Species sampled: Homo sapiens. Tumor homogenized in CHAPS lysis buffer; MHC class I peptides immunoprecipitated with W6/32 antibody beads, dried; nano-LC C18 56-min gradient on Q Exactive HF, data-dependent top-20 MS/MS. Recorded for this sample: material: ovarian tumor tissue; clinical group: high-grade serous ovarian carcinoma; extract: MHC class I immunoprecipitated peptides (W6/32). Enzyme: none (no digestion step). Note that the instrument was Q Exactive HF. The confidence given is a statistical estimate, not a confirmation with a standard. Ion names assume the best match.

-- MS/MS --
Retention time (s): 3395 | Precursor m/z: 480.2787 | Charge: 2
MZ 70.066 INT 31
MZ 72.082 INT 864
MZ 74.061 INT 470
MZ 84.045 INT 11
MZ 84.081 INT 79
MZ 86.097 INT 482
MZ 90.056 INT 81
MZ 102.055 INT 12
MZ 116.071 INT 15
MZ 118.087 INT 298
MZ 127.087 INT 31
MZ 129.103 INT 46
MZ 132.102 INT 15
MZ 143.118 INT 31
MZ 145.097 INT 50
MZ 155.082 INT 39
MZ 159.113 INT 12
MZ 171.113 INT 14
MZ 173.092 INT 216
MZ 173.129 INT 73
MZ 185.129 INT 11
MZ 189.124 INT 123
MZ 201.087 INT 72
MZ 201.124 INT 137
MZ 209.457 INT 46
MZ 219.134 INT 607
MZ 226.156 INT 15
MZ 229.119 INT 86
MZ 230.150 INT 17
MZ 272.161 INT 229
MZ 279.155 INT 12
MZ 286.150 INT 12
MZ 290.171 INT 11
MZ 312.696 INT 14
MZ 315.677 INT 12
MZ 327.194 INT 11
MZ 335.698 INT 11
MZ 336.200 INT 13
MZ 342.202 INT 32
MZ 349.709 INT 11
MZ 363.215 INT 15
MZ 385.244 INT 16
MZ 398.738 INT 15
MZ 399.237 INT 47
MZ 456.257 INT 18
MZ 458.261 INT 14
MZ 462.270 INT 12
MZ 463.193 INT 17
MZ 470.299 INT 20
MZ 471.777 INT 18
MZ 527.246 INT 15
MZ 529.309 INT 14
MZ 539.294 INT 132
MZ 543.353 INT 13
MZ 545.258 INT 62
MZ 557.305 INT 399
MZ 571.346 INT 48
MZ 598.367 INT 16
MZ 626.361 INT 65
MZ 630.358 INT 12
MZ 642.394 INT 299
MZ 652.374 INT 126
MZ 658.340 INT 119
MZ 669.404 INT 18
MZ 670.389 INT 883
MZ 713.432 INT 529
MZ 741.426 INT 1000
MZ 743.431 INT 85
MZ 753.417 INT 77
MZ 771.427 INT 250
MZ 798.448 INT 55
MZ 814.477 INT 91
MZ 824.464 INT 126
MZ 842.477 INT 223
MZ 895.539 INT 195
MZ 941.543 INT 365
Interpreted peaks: immonium V 72.082 | immonium T 74.061 | immonium E-H2O 84.045 | immonium L/I 86.097 | immonium E 102.055 | y1 118.087 | internal IG-CO 143.118 | internal AT-CO 145.097 | internal AT-H2O 155.082 | internal IG 171.113 | internal AT 173.092 | internal LA 185.129 | y2-H2O 201.124 | y2 219.134 | y3-H2O 272.161 | b5²⁺ 279.155 | b2 286.150 | y3 290.171 | b6²⁺ 335.698 | y4-H2O 385.244 | b3 399.237 | b4 456.257 | a5 529.309 | b5-H2O 539.294 | b5 557.305 | a6 642.394 | b6-H2O 652.374 | b6 670.389 | a7 713.432 | b7 741.426 | a8 814.477 | b8-H2O 824.464 | b8 842.477
Proposed peptides: {"REIGTLATV": "very strong, 99%"}
Calculated monoisotopic mass: 958.5447 Da
Mass error: -2.0 ppm
Share of listed intensity explained: 76%
Bonds covered: 7 of 8
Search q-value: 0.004
Protein: ABI gene family member 3 (ABI3, Q9P2A4)
Species: Homo sapiens
Order not fixed by the main ion series: R1-E2